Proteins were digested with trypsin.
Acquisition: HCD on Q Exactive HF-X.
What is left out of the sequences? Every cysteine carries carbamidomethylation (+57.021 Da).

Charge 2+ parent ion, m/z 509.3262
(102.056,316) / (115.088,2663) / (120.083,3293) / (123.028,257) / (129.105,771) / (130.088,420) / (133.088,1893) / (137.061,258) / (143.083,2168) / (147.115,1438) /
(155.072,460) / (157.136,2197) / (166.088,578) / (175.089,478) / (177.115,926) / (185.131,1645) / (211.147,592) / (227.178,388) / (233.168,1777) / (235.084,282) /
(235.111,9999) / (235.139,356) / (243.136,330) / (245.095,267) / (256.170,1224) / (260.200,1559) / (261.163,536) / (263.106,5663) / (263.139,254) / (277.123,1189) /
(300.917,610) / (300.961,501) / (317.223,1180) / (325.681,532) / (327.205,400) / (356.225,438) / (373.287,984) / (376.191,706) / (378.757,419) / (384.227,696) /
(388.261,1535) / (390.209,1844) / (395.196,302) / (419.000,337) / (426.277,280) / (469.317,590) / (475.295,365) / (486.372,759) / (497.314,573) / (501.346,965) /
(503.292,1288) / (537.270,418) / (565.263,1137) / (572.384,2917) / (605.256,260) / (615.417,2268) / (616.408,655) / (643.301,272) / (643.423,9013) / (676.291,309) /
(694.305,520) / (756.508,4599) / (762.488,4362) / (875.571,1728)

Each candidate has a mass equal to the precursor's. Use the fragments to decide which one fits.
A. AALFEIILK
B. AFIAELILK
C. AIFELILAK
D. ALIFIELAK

AALFEIILK, option A.

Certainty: high
Marked peaks:
762.488  y6
120.083  imm. F
115.088  a2
615.417  y5
143.083  b2
390.209  internal LFE
875.571  y7
260.200  y2
147.115  y1
503.292  internal LFEI
256.170  b3
373.287  y3
129.105  y1-H2O
486.372  y4
356.225  internal EII
130.088  y1-NH3
102.056  imm. E
Likely co-fragmented peptide: DFIAALAGLK [z=2] - b2 263.106, y3 317.223, b3 376.191, y4 388.261, y5 501.346, y6 572.384, y7 643.423, y8 756.508